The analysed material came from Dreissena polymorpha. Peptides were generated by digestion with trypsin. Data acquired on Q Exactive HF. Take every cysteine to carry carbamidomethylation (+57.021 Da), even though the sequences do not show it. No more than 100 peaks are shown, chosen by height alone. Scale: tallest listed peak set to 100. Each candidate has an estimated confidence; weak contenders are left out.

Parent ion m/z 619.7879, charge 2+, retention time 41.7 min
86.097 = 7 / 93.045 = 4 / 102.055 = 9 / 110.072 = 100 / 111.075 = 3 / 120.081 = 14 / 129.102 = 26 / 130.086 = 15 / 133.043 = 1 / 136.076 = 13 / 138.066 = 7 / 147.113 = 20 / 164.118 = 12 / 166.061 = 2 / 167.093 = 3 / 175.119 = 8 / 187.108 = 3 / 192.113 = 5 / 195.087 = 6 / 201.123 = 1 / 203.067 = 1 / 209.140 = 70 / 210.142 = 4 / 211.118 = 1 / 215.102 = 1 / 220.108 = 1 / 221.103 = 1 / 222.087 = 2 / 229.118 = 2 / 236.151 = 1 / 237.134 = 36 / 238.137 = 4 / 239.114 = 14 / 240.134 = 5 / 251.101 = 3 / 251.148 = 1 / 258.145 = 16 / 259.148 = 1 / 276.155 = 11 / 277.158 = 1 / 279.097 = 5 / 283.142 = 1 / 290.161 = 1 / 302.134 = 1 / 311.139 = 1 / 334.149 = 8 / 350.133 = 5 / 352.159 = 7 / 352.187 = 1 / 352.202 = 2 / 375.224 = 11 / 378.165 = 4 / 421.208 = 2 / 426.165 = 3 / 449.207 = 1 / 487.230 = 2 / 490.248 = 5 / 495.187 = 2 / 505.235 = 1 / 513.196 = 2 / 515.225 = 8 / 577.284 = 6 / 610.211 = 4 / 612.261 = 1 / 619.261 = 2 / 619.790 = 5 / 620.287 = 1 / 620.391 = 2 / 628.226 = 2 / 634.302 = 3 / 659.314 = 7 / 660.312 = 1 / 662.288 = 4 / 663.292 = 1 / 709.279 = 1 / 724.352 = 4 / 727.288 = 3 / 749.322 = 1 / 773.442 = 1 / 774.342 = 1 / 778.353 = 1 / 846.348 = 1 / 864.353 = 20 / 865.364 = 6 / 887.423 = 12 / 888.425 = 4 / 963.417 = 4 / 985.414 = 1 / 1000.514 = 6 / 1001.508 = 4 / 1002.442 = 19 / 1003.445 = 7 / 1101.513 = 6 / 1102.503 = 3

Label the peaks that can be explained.
102.055 -> immonium E, 110.072 -> immonium H, 111.075 -> immonium H 13C, 120.081 -> immonium F, 129.102 -> y1-H2O, 130.086 -> y1-NH3, 136.076 -> immonium Y, 147.113 -> y1, 187.108 -> internal VD-CO, 201.123 -> internal VE-CO, 203.067 -> internal SD, 209.140 -> a2, 210.142 -> a2 13C, 215.102 -> internal VD, 229.118 -> internal VE, 237.134 -> b2, 238.137 -> b2 13C, 251.101 -> internal DY-CO, 258.145 -> y2-H2O, 259.148 -> y2-H2O 13C, 276.155 -> y2, 277.158 -> y2 13C, 279.097 -> internal DY, 283.142 -> internal YF-CO, 302.134 -> internal SDV, 311.139 -> internal YF, 334.149 -> b3-H2O, 350.133 -> internal FSD, 352.159 -> b3, 375.224 -> y3, 378.165 -> internal VDY, 426.165 -> internal DYF, 487.230 -> a4, 490.248 -> y4, 513.196 -> internal DYFS, 515.225 -> b4, 577.284 -> y5, 619.790 -> p^2, 620.287 -> p^2 13C, 634.302 -> a5, 662.288 -> b5, 663.292 -> b5 13C, 724.352 -> y6, 749.322 -> b6, 846.348 -> b7-H2O, 864.353 -> b7, 865.364 -> b7 13C, 887.423 -> y7, 888.425 -> y7 13C, 963.417 -> b8, 985.414 -> y8-NH3, 1002.442 -> y8, 1003.445 -> y8 13C, 1101.513 -> y9

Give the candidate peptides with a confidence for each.
HVDYFSDVEK
Probability: 99%
Also possible: nothing close

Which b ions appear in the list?
b2, b3, b4, b5, b6, b7 and b8.